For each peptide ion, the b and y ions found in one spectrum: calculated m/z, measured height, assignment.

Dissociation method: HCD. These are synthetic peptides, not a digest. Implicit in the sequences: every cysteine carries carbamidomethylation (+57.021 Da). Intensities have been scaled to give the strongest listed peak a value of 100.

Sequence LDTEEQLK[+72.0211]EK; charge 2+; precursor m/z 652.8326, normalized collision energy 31
147.113	65	y1
229.118	100	b2
276.155	45	y2
330.166	40	b3
423.732	1	y6 2+
459.209	18	b4
476.271	50	y3
488.253	11	y7 2+
538.777	2	y8 2+
589.356	51	y4
716.310	13	b6
717.414	13	y5
846.457	35	y6
975.499	27	y7
1076.547	14	y8
1191.574	5	y9

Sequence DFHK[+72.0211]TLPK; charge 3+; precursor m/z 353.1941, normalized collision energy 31
122.586	7	y2 2+
147.113	100	y1
200.584	1	b3 2+
229.652	1	y4 2+
244.166	78	y2
263.103	2	b2
300.642	2	b4 2+
329.710	1	y5 2+
351.166	5	b5 2+
357.250	9	y3
398.240	18	y6 2+
400.162	5	b3
458.297	5	y4
471.774	8	y7 2+
600.278	4	b4
658.413	7	y5
701.325	10	b5
795.472	1	y6
814.409	1	b6

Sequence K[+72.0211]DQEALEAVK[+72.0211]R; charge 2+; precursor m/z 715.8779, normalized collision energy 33
175.119	29	y1
316.150	47	b2
375.235	28	y2
444.209	40	b3
474.303	21	y3
545.341	57	y4
573.251	15	b4
644.289	9	b5
674.383	69	y5
757.373	2	b6
787.467	78	y6
858.504	100	y7
957.452	2	b8
987.547	69	y8
1056.521	2	b9
1115.605	56	y9
1230.632	52	y10